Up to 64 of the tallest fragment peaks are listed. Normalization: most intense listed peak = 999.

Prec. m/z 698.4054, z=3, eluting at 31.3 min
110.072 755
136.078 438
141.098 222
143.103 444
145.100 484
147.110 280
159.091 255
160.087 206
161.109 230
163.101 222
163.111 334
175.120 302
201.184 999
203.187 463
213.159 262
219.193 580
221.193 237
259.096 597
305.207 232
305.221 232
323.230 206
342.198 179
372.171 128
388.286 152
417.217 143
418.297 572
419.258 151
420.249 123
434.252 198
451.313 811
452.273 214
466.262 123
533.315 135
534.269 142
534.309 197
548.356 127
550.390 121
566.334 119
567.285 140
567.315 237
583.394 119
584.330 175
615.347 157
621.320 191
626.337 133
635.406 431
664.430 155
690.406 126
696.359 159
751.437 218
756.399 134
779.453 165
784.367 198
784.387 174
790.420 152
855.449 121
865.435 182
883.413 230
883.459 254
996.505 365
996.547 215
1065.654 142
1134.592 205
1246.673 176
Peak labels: 451.313: y1+; 110.072: imm H; 136.078: imm Y; 635.406: y3+; 883.459: b5+; 996.547: b6+; 621.320: b3+; 865.435: b5-H2O+; 1246.673: b8+; 784.387: b4+; 419.258: b1+
Candidates, best first: {"[+304.2054]-NDSYVLHLVLPSK[+304.2054]": "fairly confident, 90%"}
Modified residues: an iTRAQ 8-plex tag on the N-terminus and an iTRAQ 8-plex tag on K13 | Chemical formula: C82[13C]14H157N23[15N]2O26 | Intensity explained: 23% | Bond coverage: 8 of 12 | Observed mass: 2092.194 Da | Order not shown by the fragments: D2-S3, H7-L8, V9-L10, P11-S12

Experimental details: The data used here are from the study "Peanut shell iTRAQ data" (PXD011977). Species sampled: Arachis hypogaea. Sample details: run type: fraction series; material: shell; extract: high-pH reversed-phase peptide fraction; itraq channels: mixed treatment conditions. Proteins were proteolysed with trypsin. Instrument used: TripleTOF 5600.